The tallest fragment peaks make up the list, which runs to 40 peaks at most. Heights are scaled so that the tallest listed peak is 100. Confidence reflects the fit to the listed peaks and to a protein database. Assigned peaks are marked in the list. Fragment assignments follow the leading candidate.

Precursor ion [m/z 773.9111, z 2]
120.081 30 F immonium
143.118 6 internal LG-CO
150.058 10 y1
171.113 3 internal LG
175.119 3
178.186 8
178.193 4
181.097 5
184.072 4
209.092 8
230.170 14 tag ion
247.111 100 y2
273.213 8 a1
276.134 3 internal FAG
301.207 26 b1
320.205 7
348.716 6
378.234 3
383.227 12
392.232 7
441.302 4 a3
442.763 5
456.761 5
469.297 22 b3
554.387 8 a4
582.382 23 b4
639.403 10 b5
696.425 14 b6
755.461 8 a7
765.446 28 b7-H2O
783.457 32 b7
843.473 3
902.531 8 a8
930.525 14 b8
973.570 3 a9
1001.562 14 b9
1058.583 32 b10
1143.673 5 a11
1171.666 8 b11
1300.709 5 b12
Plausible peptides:
1. [+229.1629]-APALGGSFAGLEPM, confident
PTMs: a TMT 6/10/11-plex tag on the N-terminus | Monoisotopic mass: 1545.8064 Da | Explained intensity: 85% | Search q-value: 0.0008 | Neutral mass: 1545.808 Da | Termini: one end was not made by the enzyme | Order not shown by the fragments: P2-A3

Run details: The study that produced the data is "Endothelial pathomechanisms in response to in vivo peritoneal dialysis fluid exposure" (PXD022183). The sample analysed here came from Homo sapiens. The study examines how exposure to conventional glucose-based peritoneal dialysis fluid changes the proteome of peritoneal vascular endothelium. Omental arterioles were micro-dissected from biopsies of children on peritoneal dialysis and of age-matched controls with normal renal function, then compared by TMT multiplexed proteomics; a parallel in vitro endothelial cell model tested dialysis fluid with and without alanyl-glutamine. Digested with trypsin. The instrument was Q Exactive, and the fragmentation method was HCD.